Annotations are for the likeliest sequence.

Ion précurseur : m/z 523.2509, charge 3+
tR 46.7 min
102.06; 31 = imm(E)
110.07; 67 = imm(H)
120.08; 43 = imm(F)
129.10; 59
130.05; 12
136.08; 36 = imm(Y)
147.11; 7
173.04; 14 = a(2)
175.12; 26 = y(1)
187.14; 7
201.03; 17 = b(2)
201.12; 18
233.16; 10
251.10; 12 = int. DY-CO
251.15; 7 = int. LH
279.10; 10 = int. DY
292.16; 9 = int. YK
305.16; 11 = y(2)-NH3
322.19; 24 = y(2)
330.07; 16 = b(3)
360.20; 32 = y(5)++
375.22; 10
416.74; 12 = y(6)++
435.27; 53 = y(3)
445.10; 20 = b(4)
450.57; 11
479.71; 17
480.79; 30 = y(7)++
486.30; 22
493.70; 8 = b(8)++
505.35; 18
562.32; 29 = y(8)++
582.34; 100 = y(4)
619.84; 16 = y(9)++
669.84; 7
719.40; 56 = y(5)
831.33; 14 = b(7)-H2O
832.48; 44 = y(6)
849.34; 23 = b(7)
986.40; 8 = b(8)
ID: C(pyrocam)GEDYKLHFIFR
Conf.: 0.75
Also possible: something else (0.25)
Neutral mass: 1566.731 Da

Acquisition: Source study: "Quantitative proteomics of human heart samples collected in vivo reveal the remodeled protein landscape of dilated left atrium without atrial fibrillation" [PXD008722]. Sample: Homo sapiens. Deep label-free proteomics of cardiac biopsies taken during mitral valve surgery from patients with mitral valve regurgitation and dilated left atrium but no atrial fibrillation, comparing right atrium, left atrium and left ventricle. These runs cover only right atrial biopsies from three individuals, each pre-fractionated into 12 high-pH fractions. Sample details: material: right atrium biopsy; clinical group: mitral valve regurgitation; fraction: 5. The proteins were cleaved with trypsin. MS2 spectra: HCD, acquired on Q Exactive.